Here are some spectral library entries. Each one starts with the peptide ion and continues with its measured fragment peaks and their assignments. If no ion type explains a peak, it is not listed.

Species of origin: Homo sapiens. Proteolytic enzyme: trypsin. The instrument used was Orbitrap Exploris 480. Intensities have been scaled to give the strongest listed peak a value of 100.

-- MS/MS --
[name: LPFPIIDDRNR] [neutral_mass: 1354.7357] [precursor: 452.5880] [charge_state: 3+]
质荷比,相对强度,归属
120.0807,9,immonium F
175.1189,2,y1
183.1492,11,a2
211.1440,9,b2
217.1337,24,internal PF-CO
223.1360,2,y3^2
245.1286,9,internal PF
280.6491,20,y4^2
333.5166,6,y8^3
358.2126,2,b3
382.5411,2,y9^3
382.8747,2,y9^3 M+1
394.7035,2,y6^2
414.8911,22,y10^3
439.2563,4,internal PIID
445.2649,2,y3
491.2629,4,y8-NH3^2
499.7728,100,y8^2
554.2838,1,internal PIIDD
560.2842,2,y4
564.3004,1,y9-H2O^2
564.7949,3,y9-NH3^2
573.3071,41,y9^2
612.8262,1,y10-H2O^2
621.8337,34,y10^2
683.3772,1,internal PFPIID
771.3736,2,y6-NH3
796.4586,2,b7
981.5121,1,y8-NH3
998.5450,1,y8
Posterior probability: 0.99